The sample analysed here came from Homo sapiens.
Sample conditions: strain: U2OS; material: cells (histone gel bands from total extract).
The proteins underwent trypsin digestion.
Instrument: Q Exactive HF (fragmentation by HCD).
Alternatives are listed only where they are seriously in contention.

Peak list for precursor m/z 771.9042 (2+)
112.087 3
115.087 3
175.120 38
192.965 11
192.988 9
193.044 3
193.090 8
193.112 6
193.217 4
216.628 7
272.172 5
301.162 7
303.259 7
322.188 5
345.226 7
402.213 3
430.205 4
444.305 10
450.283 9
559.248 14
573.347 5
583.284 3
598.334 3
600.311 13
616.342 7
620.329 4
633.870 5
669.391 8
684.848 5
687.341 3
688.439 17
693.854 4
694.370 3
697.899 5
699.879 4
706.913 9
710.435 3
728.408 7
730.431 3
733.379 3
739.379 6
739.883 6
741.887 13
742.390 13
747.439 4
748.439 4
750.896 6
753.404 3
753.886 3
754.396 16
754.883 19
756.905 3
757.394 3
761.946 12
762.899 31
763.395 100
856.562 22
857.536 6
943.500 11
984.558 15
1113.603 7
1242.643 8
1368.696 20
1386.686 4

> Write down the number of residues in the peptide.
Its length is 13 residues.

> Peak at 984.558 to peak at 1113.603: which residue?
The spacing of 129.045 matches glutamate (E), whose residue mass is 129.043.

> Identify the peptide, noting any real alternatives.
GSREEKQKPQAER (99%)

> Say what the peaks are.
{"R-17 immonium": 112.09, "y1": 175.12, "b3": 301.16, "a4": 402.21, "b4": 430.21, "b5": 559.25, "y5-17": 583.28, "y5": 600.31, "b11^2": 620.33, "b12^2": 684.85, "b6": 687.34, "y11^2": 699.88, "y6": 728.41, "precursor-18^2": 762.90, "precursor-17^2": 763.40, "b8": 943.50, "y8": 984.56, "y9": 1113.60, "y10": 1242.64, "b12": 1368.70}

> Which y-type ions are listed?
y1, y5, y6, y8, y9, y10 and y11.

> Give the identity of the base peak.
At m/z 763.395: precursor-17^2, corresponding to the whole peptide after loss of ammonia.

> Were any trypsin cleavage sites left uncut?
2 altogether: after R3 and K6.